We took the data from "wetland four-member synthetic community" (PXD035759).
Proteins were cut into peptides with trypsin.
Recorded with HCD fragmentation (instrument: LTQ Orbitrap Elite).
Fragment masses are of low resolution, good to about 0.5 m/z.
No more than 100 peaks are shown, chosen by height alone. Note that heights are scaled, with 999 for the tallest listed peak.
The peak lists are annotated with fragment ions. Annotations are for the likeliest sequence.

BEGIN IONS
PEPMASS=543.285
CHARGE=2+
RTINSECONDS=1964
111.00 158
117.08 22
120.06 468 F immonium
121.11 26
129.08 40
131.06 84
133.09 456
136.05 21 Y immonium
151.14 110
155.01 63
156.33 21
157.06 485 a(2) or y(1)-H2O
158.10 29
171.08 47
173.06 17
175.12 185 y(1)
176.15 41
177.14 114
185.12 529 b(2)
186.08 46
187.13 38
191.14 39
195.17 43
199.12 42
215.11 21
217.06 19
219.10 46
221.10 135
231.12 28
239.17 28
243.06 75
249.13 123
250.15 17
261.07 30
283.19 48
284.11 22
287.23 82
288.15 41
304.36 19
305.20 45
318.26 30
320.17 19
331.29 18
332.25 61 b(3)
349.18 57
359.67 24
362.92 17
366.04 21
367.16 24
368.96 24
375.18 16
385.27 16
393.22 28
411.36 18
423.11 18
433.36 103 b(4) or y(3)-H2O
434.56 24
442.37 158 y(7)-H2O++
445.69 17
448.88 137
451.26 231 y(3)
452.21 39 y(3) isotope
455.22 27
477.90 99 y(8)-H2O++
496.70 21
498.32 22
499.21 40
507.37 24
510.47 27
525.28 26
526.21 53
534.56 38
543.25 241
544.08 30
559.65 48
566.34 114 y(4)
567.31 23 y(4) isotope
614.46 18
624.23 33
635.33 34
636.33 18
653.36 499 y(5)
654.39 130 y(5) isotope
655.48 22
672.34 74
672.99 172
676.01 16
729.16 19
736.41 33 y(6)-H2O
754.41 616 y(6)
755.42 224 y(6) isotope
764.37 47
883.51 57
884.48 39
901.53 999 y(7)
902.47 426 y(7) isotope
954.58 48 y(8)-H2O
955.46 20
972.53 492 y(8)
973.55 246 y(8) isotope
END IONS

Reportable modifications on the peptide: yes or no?
None.

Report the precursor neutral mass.
Subtract 1.00728 from the m/z and multiply the result by 2: 1084.555 Da.

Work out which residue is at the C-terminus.
Arginine (R).

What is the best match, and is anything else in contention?
IAFTSDYIR (confidence 99%)

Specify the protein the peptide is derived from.
Cobalt chelatase (cbiK, F4BXX2, Methanothrix soehngenii), residues 68 to 76.

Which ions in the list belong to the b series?
b2 and b3.

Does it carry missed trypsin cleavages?
No missed cleavages.

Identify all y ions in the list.
y1, y3, y4, y5, y6, y7 and y8.